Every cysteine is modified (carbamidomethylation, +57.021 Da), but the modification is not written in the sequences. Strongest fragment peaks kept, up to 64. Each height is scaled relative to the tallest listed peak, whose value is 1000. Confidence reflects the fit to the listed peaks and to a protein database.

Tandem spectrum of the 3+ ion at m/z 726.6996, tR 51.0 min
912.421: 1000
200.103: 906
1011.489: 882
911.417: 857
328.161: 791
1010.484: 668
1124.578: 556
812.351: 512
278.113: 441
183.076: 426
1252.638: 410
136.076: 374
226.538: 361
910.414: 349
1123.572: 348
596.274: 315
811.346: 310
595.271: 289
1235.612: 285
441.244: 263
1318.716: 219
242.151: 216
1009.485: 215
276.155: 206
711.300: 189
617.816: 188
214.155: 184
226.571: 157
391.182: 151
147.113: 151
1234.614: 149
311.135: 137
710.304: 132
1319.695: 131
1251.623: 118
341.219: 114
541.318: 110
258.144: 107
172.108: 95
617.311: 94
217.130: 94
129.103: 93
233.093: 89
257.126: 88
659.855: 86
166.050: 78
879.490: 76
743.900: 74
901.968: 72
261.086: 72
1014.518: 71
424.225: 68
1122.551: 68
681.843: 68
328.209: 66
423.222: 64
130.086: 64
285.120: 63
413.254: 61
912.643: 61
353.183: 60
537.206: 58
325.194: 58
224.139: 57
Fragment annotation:
- 147.113: y1
- 276.155: y2
- 423.222: y3
- 879.490: y7
- 1318.716: y11
- 659.855: y11^2
- 743.900: y13^2
- 278.113: b2
- 129.103: y1-H2O
- 130.086: y1-NH3
- 258.144: y2-H2O
- 261.086: b2-NH3
- 136.076: Y immonium
Candidate peptides: {"YNVSNGGPAPENVTNKIFEK": 0.90}
Elemental formula: C96H148N26O32 | Error: +0.8 ppm | Explained intensity: 13% | Observed mass: 2177.077 Da
Probably mixed in: AQQLVVTDGFDEK (2+, m/z 725.36): b2 200.103, b3 328.161, y3 391.182, b4 441.244, y5 595.271, y6 710.304, y7 811.346, y8 910.414, y9 1009.485

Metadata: Sample organism: Fomitopsis pinicola. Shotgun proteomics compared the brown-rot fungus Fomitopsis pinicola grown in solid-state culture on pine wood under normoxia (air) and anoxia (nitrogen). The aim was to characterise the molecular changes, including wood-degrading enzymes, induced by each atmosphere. The protease used was trypsin. Instrument = Orbitrap Exploris 480.